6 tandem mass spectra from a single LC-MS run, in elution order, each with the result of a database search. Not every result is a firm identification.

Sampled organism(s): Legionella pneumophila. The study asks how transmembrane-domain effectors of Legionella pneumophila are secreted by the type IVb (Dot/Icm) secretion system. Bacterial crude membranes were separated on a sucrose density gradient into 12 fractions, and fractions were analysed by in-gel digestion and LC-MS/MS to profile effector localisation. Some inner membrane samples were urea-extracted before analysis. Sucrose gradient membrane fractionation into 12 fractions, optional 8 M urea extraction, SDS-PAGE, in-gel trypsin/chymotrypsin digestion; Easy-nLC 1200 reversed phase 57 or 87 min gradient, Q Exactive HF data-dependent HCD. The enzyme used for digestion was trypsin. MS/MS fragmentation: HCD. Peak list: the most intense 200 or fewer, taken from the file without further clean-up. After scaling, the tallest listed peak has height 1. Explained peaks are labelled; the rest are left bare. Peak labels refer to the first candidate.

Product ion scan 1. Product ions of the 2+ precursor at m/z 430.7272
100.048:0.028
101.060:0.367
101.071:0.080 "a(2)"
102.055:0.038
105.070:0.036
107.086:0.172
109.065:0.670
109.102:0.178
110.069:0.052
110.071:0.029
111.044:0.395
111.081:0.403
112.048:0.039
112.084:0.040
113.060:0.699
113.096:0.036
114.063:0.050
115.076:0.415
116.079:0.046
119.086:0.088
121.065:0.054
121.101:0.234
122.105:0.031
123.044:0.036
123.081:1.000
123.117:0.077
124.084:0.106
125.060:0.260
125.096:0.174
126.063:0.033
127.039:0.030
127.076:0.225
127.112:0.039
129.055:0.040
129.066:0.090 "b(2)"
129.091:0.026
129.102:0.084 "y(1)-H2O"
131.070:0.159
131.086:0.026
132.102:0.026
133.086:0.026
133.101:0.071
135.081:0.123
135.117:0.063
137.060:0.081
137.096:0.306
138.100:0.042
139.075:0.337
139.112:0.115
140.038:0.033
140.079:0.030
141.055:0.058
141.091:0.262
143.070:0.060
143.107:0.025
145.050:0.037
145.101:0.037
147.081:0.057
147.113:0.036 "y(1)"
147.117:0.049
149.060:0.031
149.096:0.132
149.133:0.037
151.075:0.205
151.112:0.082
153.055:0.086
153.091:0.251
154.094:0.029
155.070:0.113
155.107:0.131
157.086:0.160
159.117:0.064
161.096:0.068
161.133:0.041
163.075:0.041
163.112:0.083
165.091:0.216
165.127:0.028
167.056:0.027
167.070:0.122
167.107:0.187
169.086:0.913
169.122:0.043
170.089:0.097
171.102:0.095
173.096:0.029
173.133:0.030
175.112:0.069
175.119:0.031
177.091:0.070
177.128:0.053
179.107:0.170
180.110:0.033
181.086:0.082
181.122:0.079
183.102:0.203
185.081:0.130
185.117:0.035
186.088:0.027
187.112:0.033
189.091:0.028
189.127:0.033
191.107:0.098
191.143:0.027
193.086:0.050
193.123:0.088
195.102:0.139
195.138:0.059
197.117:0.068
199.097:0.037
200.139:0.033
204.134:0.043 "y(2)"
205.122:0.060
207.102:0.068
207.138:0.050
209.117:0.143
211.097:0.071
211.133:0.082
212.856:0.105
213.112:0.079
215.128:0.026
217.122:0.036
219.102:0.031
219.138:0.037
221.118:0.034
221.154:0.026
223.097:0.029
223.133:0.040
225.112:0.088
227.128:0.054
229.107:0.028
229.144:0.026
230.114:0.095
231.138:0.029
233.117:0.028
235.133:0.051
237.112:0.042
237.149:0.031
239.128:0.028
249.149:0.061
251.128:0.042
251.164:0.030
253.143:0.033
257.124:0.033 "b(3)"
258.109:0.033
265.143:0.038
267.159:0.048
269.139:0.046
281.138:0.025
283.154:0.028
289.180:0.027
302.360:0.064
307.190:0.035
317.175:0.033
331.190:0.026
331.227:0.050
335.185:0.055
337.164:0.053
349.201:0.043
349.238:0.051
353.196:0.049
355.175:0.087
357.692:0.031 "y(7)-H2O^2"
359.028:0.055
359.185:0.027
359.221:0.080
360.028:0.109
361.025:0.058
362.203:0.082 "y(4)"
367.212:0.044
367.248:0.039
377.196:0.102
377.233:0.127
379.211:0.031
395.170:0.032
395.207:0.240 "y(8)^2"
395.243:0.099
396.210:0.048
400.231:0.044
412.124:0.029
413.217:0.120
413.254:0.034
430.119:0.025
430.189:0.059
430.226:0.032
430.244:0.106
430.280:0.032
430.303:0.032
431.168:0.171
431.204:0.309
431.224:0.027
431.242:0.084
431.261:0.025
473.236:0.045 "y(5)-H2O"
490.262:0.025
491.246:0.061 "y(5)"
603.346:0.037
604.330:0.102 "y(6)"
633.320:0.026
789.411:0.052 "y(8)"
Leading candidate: AGQIQ[+0.9840]GTGK
Match probability: 65%

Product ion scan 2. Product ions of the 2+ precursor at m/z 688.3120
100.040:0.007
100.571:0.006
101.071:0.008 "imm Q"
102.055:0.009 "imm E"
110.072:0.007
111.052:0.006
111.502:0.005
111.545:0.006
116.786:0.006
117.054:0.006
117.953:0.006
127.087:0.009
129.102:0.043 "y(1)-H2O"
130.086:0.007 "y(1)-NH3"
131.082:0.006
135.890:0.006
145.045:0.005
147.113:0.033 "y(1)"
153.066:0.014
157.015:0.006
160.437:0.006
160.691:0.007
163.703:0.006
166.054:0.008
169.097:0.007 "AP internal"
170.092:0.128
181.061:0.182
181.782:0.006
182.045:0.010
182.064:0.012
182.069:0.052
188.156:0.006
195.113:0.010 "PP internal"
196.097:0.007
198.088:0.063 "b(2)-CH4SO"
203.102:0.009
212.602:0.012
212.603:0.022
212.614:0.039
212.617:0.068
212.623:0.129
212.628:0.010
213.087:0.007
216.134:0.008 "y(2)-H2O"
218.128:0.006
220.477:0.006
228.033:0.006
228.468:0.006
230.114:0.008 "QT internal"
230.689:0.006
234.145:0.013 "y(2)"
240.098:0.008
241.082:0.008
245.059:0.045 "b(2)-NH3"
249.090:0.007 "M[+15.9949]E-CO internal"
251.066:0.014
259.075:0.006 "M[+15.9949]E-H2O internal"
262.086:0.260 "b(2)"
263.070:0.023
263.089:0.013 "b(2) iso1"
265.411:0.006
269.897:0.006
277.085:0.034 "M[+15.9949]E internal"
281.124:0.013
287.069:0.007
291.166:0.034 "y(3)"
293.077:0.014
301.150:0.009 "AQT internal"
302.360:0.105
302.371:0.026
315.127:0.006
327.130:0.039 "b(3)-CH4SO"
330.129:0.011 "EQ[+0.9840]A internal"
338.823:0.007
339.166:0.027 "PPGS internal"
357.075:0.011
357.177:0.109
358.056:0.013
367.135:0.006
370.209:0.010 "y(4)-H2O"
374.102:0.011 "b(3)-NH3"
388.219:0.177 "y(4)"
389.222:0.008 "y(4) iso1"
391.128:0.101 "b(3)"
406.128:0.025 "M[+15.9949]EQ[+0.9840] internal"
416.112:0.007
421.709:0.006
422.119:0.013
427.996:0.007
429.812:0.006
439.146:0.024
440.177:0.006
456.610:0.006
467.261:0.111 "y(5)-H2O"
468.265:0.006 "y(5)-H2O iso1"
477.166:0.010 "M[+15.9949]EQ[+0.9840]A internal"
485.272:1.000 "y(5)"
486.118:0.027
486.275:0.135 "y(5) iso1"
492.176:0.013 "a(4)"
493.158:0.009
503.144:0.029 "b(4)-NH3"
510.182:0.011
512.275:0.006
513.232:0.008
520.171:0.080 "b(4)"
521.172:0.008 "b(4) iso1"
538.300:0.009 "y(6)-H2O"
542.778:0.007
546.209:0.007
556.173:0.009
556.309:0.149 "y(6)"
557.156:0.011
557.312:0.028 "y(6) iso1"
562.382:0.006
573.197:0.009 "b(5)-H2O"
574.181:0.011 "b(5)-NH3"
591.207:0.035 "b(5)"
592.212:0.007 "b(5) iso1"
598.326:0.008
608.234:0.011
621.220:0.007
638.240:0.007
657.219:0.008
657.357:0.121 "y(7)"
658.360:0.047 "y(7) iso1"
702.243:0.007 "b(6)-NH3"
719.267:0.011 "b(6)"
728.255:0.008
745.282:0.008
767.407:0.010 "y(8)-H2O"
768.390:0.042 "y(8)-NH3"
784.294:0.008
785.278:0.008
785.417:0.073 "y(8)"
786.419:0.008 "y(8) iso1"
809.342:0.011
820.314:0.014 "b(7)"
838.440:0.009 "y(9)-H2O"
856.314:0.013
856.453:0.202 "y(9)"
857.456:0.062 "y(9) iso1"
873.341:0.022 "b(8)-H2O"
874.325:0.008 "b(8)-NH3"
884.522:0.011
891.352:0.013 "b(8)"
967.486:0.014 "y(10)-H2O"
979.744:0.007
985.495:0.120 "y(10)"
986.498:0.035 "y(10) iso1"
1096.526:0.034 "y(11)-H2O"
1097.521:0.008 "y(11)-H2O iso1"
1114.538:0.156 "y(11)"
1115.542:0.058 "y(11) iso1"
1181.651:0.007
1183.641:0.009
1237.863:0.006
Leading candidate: NM[+15.9949]EQ[+0.9840]AQTAPPGSK
Match probability: 99%
Theoretical neutral mass: 1374.6085 Da; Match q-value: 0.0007

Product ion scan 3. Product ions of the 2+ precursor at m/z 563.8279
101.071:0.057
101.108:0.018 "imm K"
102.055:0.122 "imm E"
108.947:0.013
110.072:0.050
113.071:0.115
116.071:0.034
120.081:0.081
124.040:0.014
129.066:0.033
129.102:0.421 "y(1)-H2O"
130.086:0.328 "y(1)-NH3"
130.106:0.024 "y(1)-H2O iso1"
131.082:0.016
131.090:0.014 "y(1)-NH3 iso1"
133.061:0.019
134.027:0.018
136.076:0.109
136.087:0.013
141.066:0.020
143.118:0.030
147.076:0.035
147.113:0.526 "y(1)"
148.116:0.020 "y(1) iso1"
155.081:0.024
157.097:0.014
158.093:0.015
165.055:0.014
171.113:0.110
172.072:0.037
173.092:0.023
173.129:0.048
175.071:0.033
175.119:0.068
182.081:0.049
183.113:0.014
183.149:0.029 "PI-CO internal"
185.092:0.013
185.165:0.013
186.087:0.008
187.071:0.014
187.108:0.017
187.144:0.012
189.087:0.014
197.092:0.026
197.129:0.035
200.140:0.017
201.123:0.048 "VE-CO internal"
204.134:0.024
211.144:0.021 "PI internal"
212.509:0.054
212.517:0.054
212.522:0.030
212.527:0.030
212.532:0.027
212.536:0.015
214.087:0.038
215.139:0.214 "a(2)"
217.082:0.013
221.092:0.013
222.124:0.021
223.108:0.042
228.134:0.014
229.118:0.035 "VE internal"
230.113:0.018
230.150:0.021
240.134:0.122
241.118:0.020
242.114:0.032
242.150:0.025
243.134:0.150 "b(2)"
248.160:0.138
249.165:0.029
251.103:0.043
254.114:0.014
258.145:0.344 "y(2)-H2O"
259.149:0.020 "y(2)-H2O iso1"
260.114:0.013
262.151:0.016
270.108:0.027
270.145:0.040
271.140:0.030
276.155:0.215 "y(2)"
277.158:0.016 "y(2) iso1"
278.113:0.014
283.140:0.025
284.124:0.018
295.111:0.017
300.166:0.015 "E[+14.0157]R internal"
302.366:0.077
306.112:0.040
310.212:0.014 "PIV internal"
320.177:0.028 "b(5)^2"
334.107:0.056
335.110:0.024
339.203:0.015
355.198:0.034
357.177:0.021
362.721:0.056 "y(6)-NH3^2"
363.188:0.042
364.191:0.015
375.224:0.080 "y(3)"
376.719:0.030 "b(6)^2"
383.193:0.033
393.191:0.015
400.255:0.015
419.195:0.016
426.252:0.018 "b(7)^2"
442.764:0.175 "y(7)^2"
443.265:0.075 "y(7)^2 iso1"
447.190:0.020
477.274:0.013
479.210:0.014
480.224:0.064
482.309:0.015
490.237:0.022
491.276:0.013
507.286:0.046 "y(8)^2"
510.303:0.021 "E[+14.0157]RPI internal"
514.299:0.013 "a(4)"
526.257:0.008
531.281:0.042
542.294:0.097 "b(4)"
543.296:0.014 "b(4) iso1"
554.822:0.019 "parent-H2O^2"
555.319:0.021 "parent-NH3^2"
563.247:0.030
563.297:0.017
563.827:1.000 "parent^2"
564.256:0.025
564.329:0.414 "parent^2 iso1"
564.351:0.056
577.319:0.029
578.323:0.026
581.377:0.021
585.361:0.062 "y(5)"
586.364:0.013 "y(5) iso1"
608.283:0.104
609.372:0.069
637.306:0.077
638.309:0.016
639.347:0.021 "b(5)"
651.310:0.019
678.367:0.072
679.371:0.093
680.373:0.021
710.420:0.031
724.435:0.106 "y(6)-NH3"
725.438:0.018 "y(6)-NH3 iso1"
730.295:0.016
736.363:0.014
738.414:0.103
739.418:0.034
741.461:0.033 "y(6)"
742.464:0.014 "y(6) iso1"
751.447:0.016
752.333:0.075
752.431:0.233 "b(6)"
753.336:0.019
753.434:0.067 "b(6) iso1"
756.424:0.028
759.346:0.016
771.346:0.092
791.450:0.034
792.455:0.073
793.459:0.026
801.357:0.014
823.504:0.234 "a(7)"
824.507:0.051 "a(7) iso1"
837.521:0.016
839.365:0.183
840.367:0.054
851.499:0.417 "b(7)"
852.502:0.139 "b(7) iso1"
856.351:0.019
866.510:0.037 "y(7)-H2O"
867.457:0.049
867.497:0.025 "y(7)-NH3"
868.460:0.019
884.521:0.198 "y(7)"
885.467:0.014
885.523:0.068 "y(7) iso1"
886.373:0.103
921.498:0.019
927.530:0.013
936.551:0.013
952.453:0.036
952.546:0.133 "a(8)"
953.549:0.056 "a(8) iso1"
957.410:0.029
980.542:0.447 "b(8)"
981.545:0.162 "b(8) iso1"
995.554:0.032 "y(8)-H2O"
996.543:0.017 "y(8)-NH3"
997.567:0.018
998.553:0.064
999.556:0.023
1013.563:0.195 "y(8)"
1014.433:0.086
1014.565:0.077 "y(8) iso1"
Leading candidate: IEE[+14.0157]RPIVEK
Match probability: 90%
Theoretical neutral mass: 1125.6394 Da; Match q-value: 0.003

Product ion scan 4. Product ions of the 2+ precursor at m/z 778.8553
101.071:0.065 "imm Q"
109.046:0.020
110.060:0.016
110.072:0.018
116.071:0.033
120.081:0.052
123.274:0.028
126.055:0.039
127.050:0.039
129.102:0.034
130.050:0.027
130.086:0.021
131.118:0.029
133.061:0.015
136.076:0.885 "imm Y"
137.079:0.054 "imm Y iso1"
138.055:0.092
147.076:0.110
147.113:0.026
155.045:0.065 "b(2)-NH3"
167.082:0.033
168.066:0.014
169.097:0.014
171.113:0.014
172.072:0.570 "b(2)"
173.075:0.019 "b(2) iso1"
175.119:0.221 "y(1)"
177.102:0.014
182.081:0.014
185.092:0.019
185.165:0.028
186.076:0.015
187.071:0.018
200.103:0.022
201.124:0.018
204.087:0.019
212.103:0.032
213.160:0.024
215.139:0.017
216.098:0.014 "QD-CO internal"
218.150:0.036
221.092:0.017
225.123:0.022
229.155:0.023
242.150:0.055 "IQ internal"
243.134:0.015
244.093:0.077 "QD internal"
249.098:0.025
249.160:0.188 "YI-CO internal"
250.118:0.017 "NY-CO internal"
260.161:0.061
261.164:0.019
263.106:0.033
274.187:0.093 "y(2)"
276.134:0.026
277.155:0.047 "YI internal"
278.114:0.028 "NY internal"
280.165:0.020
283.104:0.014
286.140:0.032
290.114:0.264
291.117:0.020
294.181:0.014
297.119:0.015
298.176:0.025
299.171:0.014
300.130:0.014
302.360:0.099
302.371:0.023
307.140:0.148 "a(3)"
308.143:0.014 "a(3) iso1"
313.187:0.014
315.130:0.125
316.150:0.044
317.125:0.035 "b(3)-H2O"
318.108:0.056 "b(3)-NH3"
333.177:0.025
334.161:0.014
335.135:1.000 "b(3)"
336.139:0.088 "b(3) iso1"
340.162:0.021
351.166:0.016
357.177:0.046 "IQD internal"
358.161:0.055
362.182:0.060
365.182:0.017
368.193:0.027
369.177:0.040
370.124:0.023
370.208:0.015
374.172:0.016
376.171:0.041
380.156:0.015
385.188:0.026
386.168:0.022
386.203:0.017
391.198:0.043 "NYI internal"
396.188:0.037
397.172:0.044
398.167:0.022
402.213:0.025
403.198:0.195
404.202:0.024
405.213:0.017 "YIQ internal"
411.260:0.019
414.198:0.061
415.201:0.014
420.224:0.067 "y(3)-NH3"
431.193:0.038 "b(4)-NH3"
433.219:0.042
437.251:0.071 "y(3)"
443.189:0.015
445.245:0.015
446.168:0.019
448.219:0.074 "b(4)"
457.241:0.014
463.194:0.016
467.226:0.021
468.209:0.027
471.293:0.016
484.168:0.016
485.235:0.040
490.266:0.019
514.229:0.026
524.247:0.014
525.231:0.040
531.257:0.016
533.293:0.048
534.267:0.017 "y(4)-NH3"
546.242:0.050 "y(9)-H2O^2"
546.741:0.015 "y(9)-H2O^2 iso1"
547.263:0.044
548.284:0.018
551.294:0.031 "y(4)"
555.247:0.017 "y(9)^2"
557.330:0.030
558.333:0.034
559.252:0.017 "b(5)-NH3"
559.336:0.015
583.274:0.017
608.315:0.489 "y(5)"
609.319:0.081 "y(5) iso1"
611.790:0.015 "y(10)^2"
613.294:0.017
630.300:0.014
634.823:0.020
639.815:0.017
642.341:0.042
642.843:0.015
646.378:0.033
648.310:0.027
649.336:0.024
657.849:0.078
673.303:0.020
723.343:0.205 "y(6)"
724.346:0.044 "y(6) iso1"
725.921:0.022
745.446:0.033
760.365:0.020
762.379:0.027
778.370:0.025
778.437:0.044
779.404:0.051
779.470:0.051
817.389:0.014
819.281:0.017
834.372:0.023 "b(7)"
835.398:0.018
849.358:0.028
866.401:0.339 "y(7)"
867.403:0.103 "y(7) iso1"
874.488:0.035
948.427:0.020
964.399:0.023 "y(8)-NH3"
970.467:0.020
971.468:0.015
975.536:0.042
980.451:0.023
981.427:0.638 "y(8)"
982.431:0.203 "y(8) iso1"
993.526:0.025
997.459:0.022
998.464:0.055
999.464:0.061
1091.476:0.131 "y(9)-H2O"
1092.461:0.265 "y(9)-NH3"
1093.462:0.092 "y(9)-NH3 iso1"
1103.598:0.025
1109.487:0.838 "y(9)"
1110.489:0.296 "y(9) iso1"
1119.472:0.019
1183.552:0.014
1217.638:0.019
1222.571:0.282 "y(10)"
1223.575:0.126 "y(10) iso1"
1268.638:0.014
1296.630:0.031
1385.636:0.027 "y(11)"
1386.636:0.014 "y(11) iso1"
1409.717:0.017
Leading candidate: GNYIQDE[+14.0157]DGNYVR
Match probability: 90%
Theoretical neutral mass: 1555.6903 Da; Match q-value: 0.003

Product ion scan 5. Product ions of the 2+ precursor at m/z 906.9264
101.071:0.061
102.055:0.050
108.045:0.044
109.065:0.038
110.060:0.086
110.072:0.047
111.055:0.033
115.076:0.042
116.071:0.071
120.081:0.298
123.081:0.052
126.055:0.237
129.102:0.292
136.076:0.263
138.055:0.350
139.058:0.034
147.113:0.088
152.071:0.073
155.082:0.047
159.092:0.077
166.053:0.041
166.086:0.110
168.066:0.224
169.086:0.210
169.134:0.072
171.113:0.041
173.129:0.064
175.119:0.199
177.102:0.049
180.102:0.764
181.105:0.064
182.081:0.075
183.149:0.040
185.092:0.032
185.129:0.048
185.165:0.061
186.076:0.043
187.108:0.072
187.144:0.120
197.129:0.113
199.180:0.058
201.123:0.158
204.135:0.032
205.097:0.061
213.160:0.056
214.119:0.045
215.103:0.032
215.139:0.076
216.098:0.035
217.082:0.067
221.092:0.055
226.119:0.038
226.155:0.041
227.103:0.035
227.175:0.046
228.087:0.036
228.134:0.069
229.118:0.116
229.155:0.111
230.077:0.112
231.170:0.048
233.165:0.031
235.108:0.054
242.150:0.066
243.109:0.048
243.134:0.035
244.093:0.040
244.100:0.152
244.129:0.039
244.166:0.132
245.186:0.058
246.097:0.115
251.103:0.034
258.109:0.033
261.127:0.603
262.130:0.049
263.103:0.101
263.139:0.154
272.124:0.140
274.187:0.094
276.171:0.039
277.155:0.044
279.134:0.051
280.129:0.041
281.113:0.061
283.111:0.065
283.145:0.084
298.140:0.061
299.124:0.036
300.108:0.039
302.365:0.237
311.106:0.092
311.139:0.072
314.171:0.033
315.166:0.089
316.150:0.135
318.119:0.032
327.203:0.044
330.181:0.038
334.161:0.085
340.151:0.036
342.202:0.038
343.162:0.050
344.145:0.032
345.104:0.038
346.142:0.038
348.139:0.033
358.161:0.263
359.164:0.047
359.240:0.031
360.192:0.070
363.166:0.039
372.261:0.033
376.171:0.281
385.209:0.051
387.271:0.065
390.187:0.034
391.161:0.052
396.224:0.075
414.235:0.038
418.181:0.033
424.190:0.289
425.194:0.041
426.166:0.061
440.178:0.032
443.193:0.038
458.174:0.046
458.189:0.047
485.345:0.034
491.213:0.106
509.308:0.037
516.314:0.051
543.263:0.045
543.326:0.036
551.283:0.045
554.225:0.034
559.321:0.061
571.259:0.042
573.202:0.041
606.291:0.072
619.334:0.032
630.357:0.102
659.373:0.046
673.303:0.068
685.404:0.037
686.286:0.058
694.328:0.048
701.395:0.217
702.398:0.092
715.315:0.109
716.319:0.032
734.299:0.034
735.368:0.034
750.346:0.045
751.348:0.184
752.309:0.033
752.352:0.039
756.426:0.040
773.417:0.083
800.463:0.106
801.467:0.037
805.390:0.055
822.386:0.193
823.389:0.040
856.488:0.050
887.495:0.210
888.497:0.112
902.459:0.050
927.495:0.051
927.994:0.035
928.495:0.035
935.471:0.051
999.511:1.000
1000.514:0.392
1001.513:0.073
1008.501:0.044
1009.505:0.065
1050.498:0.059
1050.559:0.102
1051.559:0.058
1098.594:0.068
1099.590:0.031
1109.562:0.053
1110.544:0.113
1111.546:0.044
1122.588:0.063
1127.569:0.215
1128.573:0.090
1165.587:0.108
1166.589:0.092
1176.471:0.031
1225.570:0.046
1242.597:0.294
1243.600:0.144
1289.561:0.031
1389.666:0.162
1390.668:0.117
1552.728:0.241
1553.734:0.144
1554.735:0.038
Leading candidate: no reliable match

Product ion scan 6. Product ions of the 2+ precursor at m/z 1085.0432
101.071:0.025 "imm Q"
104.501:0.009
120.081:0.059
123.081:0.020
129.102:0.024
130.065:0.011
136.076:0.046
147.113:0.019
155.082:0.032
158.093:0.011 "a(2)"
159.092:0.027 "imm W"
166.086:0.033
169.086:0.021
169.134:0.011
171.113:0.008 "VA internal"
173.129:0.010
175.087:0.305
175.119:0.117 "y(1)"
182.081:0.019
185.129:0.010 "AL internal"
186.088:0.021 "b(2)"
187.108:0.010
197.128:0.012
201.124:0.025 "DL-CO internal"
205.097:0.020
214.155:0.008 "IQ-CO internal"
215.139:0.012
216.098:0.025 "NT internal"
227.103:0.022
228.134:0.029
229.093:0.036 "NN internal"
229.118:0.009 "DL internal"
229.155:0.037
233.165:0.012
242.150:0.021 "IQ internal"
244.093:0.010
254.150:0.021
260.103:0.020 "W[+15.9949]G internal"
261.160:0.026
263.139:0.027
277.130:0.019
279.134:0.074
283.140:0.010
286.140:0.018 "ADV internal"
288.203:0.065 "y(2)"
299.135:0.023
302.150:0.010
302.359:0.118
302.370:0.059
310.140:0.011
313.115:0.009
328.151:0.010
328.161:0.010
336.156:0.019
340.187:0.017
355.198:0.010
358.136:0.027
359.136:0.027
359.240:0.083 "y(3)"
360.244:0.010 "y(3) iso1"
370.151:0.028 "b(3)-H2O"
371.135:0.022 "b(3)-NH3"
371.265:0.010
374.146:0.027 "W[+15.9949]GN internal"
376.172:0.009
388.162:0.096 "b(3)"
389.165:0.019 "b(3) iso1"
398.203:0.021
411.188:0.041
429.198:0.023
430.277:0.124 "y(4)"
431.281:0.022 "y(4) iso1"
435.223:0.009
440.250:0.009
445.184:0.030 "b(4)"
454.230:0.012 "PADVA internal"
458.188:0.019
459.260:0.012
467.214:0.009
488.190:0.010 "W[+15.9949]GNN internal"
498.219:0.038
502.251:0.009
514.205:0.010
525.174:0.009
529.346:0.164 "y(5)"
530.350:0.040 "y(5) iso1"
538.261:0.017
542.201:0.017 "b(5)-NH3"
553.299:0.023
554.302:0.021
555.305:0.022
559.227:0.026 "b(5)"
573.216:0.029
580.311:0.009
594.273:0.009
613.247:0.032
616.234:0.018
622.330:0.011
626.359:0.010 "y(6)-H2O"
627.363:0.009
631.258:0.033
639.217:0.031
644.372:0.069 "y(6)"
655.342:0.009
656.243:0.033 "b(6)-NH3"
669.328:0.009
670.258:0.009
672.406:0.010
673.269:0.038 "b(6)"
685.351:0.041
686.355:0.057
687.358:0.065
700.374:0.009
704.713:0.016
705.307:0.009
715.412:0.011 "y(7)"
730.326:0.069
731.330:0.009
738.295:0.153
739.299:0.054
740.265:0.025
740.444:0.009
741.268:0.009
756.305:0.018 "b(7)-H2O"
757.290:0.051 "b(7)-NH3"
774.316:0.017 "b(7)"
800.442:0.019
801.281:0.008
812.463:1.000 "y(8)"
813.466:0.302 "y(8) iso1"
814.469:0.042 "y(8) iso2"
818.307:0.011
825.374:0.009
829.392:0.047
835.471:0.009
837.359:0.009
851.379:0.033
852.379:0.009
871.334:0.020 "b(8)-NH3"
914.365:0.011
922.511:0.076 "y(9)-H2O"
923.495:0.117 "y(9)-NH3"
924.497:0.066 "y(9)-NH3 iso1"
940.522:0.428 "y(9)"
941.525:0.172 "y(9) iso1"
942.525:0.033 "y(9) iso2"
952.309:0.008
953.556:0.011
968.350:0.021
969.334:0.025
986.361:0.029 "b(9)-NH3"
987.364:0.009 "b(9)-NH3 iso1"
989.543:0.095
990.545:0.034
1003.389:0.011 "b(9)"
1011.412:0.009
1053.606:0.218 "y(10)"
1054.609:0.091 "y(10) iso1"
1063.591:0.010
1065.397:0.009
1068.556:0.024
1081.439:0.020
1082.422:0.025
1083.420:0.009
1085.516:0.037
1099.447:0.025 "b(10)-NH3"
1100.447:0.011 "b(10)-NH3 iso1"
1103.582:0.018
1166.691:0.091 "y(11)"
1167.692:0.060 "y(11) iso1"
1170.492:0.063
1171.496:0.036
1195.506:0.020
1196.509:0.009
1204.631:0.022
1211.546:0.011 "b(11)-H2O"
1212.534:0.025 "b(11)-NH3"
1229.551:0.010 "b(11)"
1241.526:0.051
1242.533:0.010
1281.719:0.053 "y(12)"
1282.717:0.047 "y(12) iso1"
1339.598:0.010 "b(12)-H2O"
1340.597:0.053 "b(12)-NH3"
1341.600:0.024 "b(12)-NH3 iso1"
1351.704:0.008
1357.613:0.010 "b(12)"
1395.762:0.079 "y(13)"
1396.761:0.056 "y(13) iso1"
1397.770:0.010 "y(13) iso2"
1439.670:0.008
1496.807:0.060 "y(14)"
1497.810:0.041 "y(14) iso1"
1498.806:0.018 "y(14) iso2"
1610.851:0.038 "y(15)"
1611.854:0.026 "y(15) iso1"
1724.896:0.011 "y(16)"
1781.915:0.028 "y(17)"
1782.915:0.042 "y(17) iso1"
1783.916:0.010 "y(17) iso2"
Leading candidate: NAW[+15.9949]GNNTNDLIQPADVAALR
Match probability: 90%
Theoretical neutral mass: 2168.0610 Da